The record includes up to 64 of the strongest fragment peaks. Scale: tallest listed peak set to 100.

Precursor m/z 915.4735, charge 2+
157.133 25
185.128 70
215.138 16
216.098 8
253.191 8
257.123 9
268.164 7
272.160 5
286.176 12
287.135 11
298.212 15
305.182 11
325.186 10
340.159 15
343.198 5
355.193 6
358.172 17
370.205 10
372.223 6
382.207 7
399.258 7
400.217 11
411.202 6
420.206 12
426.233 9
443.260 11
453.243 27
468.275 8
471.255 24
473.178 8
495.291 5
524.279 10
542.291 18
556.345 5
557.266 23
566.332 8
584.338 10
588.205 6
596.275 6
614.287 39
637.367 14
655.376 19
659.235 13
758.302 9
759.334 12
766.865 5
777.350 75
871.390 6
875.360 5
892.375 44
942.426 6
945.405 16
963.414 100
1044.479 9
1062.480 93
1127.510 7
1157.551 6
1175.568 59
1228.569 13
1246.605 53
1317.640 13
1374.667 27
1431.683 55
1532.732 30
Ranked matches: {"IALTGGAALVADYGHDGTK": "99%"}
Formula: C80H128N22O27
Calculated monoisotopic mass: 1828.9319 Da
Error: +0.3 ppm
Share of listed intensity explained: 78%
Measured neutral mass: 1828.932 Da
Ion assignments: a2 157.133, b2 185.128, internal-LT 215.138, internal-TGG 216.098, internal-GGAA 257.123, internal-ALT-H2O 268.164, internal-LTG 272.160, internal-ALT 286.176, internal-TGGA 287.135, b3 298.212, y3 305.182, internal-ALTG 343.198, b4 399.258, y4 420.206, internal-DYGH 473.178, b6-H2O 495.291, a7 556.345, y5 557.266, b7-H2O 566.332, b7 584.338, y6-H2O 596.275, y6 614.287, b8-H2O 637.367, b8 655.376, y7-H2O 759.334, y16++ 766.865, y7 777.350, y8-NH3 875.360, y8 892.375, y9-H2O 945.405, y9 963.414, y10-H2O 1044.479, y10 1062.480, y11-H2O 1157.551, y11 1175.568, y12 1246.605, y13 1317.640, y14 1374.667, y15 1431.683, y16 1532.732

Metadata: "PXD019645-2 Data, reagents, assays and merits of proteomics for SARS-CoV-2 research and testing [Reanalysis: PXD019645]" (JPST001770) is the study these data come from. The digesting enzyme was trypsin. Instrument used: Orbitrap Fusion Lumos.